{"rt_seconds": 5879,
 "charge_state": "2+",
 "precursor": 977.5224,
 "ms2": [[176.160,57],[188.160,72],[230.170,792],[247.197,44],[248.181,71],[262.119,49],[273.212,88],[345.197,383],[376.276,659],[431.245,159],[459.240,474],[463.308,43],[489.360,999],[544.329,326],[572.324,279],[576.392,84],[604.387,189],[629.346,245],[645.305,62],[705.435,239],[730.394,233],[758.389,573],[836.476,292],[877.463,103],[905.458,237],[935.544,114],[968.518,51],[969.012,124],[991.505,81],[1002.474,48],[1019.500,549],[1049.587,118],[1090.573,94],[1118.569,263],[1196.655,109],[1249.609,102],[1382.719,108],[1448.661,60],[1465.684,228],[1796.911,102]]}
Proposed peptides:
* (+229.16)-DNLGEFNVMTDIK(+229.16) (0.99)
Chemical formula: C80[13C]8H142N18[15N]2O27S | Error: +1.0 ppm | Backbone bonds with an ion: 12 of 12 | Residues the ladder does not order: none
Fragment ions:
| m/z | ion |
|---|---|
| 376.276 | y1 +K(+229.16) |
| 489.360 | y2 +I |
| 604.387 | y3 +D |
| 705.435 | y4 +T |
| 836.476 | y5 +M |
| 935.544 | y6 +V |
| 1049.587 | y7 +N |
| 1196.655 | y8 +F |
| 1382.719 | y10 +GE |
| 345.197 | b1 +(+229.16)-D |
| 459.240 | b2 +N |
| 572.324 | b3 +L |
| 629.346 | b4 +G |
| 758.389 | b5 +E |
| 905.458 | b6 +F |
| 1019.500 | b7 +N |
| 1118.569 | b8 +V |
| 1249.609 | b9 +M |
| 1465.684 | b11 +TD |
| 1002.474 | b7-NH3 |
| 1448.661 | b11-NH3 |
| 431.245 | a2 |
| 544.329 | a3 |
| 730.394 | a5 |
| 877.463 | a6 |
| 991.505 | a7 |
| 1090.573 | a8 |
| 968.518 | prec-H2O^2 |
| 969.012 | prec-NH3^2 |
| 262.119 | internal-FN |
| 230.170 | intact tag |

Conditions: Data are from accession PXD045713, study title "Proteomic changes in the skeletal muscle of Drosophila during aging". Organism: Drosophila melanogaster. Conditions of this sample: run type: fraction series; strain: w1118; material: thorax (skeletal muscle), male; mixed conditions: age 1 week and 8 weeks; fraction: 15. For digestion, trypsin was used. MS2 spectra: HCD, acquired on Orbitrap Fusion.